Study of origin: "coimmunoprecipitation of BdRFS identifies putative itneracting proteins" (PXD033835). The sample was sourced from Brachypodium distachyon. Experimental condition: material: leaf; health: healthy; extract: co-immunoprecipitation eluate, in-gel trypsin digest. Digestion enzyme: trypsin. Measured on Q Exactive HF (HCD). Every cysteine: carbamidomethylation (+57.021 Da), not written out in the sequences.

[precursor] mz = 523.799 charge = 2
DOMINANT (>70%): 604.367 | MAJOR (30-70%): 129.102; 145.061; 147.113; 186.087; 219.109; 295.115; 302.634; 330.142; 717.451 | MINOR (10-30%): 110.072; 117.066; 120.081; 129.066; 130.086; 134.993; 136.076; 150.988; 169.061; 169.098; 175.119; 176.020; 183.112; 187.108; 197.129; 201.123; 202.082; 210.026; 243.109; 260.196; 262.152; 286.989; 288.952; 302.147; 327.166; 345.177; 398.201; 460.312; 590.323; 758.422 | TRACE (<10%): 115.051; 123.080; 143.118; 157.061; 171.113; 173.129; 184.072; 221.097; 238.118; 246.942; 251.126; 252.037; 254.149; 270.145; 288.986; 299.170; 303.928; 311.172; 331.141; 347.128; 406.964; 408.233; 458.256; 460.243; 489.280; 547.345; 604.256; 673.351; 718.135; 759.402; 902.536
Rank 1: SGGQLGSSLIK
Estimated confidence: very high
Alternatives: n/a
Monoisotopic mass: 1045.5768 Da | Explained intensity: 44% | Bond coverage: 8 of 10 | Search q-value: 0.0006 | Taxon: Brachypodium distachyon | Neutral mass: 1045.583 Da
Interpreted peaks: a2 117.07; y1-H2O 129.10; y1-NH3 130.09; b2 145.06; y1 147.11; b3-H2O 184.07; b3 202.08; internal-GGQ 243.11; y2 260.20; internal-GQL 299.17; a4 302.15; b4 330.14; internal-LGSS 345.18; y4 460.31; y5 547.35; y6 604.37; y7 717.45; y9 902.54